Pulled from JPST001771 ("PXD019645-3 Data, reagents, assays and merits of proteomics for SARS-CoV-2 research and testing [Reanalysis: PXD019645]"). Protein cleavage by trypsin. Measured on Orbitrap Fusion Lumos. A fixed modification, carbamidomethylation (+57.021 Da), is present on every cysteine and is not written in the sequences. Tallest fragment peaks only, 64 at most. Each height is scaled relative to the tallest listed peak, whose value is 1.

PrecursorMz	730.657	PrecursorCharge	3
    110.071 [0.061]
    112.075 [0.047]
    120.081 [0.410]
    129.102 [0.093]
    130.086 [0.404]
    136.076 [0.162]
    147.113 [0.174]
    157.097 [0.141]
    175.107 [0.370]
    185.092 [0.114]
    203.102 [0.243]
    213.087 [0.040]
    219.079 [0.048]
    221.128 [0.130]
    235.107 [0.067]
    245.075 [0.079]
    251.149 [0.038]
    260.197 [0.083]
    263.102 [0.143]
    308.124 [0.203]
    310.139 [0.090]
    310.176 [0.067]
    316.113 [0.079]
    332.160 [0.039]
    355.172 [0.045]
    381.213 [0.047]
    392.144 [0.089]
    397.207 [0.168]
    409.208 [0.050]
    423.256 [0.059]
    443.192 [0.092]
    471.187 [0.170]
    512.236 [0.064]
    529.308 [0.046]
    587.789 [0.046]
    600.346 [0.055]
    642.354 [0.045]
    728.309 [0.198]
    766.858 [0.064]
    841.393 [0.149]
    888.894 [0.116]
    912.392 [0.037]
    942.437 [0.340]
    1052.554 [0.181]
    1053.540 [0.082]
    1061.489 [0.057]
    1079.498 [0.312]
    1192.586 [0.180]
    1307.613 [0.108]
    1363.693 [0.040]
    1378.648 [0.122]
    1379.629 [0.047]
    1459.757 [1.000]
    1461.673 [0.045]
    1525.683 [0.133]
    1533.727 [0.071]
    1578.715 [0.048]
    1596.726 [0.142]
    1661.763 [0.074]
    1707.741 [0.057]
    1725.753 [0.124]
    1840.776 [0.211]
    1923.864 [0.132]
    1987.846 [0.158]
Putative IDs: {"TTFDEAM(ox)ADLHTLSEDSYK": 0.99}
Modifications: oxidation on M7
Formula: C93H140N22O37S
Calculated monoisotopic mass: 2188.9470 Da
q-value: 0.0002
Order not shown by the fragments: S14-E15
Explained peaks:
mz,ion
147.113,y1
310.176,y2
397.207,y3
512.236,y4
728.309,y6
841.393,y7
942.437,y8
1079.498,y9
1192.586,y10
1307.613,y11
1378.648,y12
1525.683,y13
1596.726,y14
1725.753,y15
1840.776,y16
1987.846,y17
203.102,b2
129.102,y1-H2O
130.086,y1-NH3
1061.489,y9-H2O
587.789,y10-H2O²⁺
1578.715,y14-H2O
1661.763,y15-CH4SO
1707.741,y15-H2O
912.392,y16-NH3²⁺
1923.864,y17-CH4SO
185.092,b2-H2O
332.160,b3-H2O
175.107,a2
219.079,int AM(ox)
235.107,int FD-CO
245.075,int DE
251.149,int LH
263.102,int FD
316.113,int DEA
392.144,int FDE
110.071,imm H
120.081,imm F
136.076,imm Y